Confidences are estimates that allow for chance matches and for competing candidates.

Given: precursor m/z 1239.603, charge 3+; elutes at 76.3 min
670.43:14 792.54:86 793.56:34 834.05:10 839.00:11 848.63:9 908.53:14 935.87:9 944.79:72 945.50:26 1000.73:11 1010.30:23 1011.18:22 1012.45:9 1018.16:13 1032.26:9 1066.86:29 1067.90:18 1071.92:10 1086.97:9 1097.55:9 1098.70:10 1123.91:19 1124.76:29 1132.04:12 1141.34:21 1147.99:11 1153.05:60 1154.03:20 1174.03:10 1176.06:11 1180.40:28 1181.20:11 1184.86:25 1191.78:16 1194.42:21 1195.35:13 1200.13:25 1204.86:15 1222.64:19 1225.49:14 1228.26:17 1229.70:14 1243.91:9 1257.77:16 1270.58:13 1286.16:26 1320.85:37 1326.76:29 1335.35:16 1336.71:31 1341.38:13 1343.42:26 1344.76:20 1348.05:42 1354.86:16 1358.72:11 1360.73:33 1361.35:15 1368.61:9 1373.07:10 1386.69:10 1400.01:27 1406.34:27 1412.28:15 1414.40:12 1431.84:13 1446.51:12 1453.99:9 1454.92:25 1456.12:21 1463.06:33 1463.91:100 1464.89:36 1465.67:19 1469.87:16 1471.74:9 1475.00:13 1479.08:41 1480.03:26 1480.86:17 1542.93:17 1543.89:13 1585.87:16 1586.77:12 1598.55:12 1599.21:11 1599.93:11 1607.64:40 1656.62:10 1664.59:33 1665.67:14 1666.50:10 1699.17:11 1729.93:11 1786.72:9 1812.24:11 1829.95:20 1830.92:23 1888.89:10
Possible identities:
1. FNKDQQSAFYEILNMPNLNEEQRN(+0.98)GFIQSLK (probable)
Modified residues: deamidation on N24 | Theoretical neutral mass: 3715.7941 Da | Matched intensity: 31% | Bonds covered: 14 of 30 | Residues the ladder does not order: F1-N2, D4-Q5, F9-Y10, L13-N14, P16-E20, Q22-N24, G25-K31
What each peak is: y7 = 792.54, y7 iso1 = 793.56, b7 = 848.63, y16(2+) = 944.79, y17(2+) = 1010.30, y19(2+) = 1123.91, y29(3+) = 1153.05, y20(2+) = 1180.40, y10 = 1191.78, b10 = 1229.70, y11 = 1320.85, b11 = 1358.72, y23(2+) = 1400.01, y12-H2O = 1431.84, b24(2+) = 1463.06, b12 = 1471.74, y25(2+) = 1479.08, y26(2+) = 1542.93, y28(2+) = 1664.59, b15 = 1829.95, b15 iso1 = 1830.92

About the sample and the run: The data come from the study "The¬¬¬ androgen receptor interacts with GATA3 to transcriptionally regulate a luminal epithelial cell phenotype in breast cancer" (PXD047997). Derived from Homo sapiens. Sample conditions: material: breast cancer cell line chromatin; extract: chromatin immunoprecipitation (RIME). Proteolysis was carried out with trypsin. Instrument = LTQ Orbitrap Velos; fragmentation = CID. Expect fragment mass errors of up to 0.5 m/z.